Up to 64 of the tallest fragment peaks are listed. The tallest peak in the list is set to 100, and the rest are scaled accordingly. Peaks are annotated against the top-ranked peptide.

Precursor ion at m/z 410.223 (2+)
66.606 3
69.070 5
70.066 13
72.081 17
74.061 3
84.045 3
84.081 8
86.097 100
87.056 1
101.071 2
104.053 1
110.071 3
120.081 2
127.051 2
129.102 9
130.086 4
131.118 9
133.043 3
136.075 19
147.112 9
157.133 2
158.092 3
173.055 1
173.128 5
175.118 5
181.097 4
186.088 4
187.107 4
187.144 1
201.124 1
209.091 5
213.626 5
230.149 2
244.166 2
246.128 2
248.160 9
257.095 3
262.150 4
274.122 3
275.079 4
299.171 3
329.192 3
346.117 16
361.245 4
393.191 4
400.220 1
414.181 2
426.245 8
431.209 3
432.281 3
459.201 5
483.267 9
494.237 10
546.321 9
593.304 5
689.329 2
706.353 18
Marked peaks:
147.112	y1
248.160	y2
361.245	y3
432.281	y4
546.321	y5
706.353	y6
274.122	b2
459.201	b4
129.102	y1-H2O
130.086	y1-NH3
230.149	y2-H2O
689.329	y6-NH3
246.128	a2
431.209	a4
158.092	int NA-CO
186.088	int NA
275.079	int C(+57.02)N
299.171	int NAI
346.117	int C(+57.02)NA
400.220	int NAIT
74.061	immonium T
84.081	immonium K-NH3
86.097	immonium L/I
87.056	immonium N
133.043	immonium C(cam)
Possible sequences:
#1 IC(+57.02)NAITK (99%)
Elemental formula: C34H62N10O11S
Monoisotopic mass: 818.4320 Da
Intensity explained: 58%
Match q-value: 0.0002
Order taken from the database: none

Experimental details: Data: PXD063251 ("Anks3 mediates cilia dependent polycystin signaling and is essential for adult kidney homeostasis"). This one is from Mus musculus. Recorded for this sample: strain: Pkd1 flox/flox; Pax8rtTA; TetOCre; material: primary kidney cell culture; extract: anti-Anks3 immunoprecipitate, 75 kDa gel band. Digestion enzyme: trypsin. The measurements were made on Q Exactive Plus.